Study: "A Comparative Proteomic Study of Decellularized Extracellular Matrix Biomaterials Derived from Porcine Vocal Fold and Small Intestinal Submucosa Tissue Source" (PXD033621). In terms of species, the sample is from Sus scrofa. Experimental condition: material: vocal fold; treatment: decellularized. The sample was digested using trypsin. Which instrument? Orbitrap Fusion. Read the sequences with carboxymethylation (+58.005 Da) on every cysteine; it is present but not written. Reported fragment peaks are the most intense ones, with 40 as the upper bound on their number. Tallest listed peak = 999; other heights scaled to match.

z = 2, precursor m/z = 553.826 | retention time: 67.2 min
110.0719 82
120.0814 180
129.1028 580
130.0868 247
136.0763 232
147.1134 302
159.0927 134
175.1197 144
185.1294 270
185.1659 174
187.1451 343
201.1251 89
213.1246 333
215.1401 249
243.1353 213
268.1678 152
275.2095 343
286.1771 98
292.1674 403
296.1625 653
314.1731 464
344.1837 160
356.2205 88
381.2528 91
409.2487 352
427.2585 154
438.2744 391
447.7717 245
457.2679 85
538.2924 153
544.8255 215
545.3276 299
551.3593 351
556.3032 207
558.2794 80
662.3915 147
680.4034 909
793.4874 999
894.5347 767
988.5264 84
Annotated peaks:
147.1134: y1
275.2095: y2
438.2744: y3
551.3593: y4
680.4034: y5
793.4874: y6
894.5347: y7
447.7717: y7^2
213.1246: b2
314.1731: b3
427.2585: b4
556.3032: b5
129.1028: y1-H2O
130.0868: y1-NH3
662.3915: y5-H2O
296.1625: b3-H2O
409.2487: b4-H2O
538.2924: b5-H2O
185.1294: a2
286.1771: a3
544.8255: p-H2O^2
187.1451: internal-LT-CO
215.1401: internal-LT
243.1353: internal-LE
292.1674: internal-YK
344.1837: internal-TLE
356.2205: internal-LEI
457.2679: internal-LTLE
136.0763: Imm-Y
Assignment: (fo)-ALTLEIYKK (prob. 0.90)
Bond coverage: 7 of 8
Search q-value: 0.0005
Protein match: Creatine kinase M-type (CKM, Q5XLD3)
Protein's organism: Sus scrofa
Observed mass: 1105.637 Da
Order taken from the database: A1-L2